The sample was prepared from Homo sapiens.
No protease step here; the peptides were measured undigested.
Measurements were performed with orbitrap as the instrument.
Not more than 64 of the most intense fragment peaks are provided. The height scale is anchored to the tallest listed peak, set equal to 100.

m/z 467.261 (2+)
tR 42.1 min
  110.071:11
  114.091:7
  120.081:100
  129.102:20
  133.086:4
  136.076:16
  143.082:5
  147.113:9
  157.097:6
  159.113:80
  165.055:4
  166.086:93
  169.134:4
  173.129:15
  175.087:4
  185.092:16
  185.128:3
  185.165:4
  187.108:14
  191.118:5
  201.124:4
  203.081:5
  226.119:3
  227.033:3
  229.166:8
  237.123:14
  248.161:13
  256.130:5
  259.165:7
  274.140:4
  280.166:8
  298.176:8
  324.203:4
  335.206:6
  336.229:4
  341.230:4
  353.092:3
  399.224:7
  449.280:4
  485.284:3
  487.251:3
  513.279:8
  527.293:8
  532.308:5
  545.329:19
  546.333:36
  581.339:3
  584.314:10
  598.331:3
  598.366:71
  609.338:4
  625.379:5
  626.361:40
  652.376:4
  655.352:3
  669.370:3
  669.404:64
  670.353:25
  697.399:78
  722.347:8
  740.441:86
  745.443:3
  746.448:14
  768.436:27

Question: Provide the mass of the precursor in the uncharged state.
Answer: Evaluating 2 × (m/z − 1.00728) gives 932.507 Da.

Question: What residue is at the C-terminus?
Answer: The residue is phenylalanine (F).

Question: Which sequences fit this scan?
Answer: LAREGVAAF (confident, 99%)

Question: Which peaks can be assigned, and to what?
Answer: immonium F at 120.08 | y1+ at 166.09 | b2+ at 185.13 | y2+ at 237.12 | b3-NH3+ at 324.20 | b3+ at 341.23 | b5+ at 527.29 | a6+ at 598.37 | b6-NH3+ at 609.34 | b6+ at 626.36 | a7+ at 669.40 | b7+ at 697.40 | a8+ at 740.44 | b8+ at 768.44

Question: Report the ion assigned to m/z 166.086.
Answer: Identity of m/z 166.086: y1+ - the last residue (F), charge 1+.

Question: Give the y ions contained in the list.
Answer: y1 and y2.